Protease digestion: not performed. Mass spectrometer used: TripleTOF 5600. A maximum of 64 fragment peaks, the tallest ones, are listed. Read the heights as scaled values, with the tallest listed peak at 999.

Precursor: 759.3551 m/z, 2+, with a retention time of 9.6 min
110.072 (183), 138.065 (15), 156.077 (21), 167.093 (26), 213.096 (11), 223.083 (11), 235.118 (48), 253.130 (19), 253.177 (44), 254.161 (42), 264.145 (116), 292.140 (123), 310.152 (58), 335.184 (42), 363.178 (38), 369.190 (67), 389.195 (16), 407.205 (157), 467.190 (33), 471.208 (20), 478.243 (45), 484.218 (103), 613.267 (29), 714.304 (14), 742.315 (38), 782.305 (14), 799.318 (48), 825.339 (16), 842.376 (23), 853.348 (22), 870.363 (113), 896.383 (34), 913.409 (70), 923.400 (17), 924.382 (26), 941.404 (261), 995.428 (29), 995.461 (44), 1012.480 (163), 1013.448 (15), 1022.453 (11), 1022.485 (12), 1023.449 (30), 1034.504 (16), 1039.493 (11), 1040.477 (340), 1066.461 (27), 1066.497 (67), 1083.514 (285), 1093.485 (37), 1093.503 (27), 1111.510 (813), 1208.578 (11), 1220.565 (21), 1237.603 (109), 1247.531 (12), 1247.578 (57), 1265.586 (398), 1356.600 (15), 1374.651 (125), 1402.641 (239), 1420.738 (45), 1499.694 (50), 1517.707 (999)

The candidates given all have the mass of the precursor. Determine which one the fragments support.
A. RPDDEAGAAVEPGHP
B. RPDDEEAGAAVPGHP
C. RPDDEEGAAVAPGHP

RPDDEEGAAVAPGHP, option C. Matched b and y ions stand at 13 for A, 16 for B and 19 for C.

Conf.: confident, 99%
Fragment assignments:
y2 +HP: 253.13
y3 +G: 310.15
y4 +P: 407.21
y5 +A: 478.24
y11: 1034.50
b2 +RP: 254.16
b3 +D: 369.19
b4 +D: 484.22
b5 +E: 613.27
b6 +E: 742.32
b7 +G: 799.32
b8 +A: 870.36
b9 +A: 941.40
b9 2+: 471.21
b10 +V: 1040.48
b11 +A: 1111.51
b12 +P: 1208.58
b13 +G: 1265.59
b14 +H: 1402.64
y2-H2O: 235.12
y3-H2O: 292.14
y4-H2O: 389.20
b4-NH3: 467.19
b7-NH3: 782.31
b8-NH3: 853.35
b9-H2O: 923.40
b9-NH3: 924.38
b10-H2O: 1022.45
b10-NH3: 1023.45
b11-H2O: 1093.49
b13-H2O: 1247.58
a9: 913.41
a10: 1012.48
a11: 1083.51
a14: 1374.65
precursor: 1517.71
internal APGH: 363.18
imm H: 110.07